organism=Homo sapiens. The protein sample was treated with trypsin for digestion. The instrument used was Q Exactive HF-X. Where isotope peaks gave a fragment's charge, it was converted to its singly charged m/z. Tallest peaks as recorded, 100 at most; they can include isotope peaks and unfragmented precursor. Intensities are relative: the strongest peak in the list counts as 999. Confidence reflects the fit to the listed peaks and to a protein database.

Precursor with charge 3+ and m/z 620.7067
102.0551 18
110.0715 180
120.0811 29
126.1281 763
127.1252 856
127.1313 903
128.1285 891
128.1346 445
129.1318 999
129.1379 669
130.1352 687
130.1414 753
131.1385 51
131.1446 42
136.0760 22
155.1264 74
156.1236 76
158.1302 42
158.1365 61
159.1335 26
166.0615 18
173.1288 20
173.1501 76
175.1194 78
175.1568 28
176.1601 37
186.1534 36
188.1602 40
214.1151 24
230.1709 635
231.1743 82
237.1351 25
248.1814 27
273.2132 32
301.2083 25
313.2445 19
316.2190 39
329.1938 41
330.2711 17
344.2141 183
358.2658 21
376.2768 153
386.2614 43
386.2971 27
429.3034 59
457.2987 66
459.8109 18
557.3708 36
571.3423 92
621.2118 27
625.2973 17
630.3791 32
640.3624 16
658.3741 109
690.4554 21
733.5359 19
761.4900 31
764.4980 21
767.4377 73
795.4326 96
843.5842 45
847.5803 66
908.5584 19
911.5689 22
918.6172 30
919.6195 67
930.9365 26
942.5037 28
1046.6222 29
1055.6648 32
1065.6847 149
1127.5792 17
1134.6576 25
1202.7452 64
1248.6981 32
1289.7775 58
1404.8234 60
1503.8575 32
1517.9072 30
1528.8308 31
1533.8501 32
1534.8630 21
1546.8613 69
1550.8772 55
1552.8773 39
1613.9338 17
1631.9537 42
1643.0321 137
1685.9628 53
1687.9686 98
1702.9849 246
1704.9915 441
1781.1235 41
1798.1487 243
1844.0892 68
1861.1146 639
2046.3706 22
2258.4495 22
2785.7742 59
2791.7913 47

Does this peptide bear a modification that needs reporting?
Yes, namely a TMT 6/10/11-plex tag on the N-terminus, a TMT 6/10/11-plex tag on K9 and a TMT 6/10/11-plex tag on K10.

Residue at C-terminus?
K (lysine).

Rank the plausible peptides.
(tmt)-NINSHFANK(tmt)K(tmt) - 99%

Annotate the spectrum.
H immonium at 110.0715; F immonium at 120.0811; reporter ion at 126.1281; reporter ion at 127.1252; reporter ion at 127.1313; reporter ion at 128.1285; reporter ion at 128.1346; reporter ion at 129.1318; reporter ion at 129.1379; reporter ion at 130.1352; reporter ion at 130.1414; reporter ion at 131.1385; reporter ion at 131.1446; tag ion at 230.1709; tag ion isotope at 231.1743; a1 at 316.2190; b1 at 344.2141; y1-H2O at 358.2658; y1 at 376.2768; a2 at 429.3034; b2 at 457.2987; y4 2+ at 459.8109; b3 at 571.3423; a4 at 630.3791; b4-H2O at 640.3624; b4 at 658.3741; y2 at 733.5359; a5 at 767.4377; b5 at 795.4326; y3 at 847.5803; y4 at 918.6172; b6 at 942.5037; y5 at 1065.6847; b8 at 1127.5792; y6 at 1202.7452; y7 at 1289.7775